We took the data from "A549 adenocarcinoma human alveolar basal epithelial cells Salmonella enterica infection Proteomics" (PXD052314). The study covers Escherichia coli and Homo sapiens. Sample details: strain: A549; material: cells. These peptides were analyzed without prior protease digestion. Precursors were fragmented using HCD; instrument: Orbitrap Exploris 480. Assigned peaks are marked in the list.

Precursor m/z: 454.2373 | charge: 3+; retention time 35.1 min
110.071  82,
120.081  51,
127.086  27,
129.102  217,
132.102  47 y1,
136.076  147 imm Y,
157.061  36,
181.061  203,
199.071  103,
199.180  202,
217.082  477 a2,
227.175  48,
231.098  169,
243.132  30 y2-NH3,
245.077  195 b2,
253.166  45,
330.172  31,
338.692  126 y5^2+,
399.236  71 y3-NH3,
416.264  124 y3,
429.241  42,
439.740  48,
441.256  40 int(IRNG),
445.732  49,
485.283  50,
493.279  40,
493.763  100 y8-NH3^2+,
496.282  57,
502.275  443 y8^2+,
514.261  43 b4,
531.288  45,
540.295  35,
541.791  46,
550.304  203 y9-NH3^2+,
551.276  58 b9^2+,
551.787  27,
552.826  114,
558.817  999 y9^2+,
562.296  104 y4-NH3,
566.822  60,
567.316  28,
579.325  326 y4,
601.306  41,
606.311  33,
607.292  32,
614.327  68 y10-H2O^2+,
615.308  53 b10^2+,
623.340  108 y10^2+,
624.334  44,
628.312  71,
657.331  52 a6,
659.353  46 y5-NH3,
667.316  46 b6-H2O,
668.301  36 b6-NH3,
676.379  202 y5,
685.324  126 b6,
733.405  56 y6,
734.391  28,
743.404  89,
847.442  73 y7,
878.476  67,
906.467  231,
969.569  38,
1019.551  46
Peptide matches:
* DEIRNGPYRQL (very strong)
Elemental formula: C58H93N19O19
Intensity explained: 63%
Cleavages seen: 10 of 10
Protein: Tubulin alpha-4A chain (TUBA4A, P68366)
Location: 76-86
Species: Homo sapiens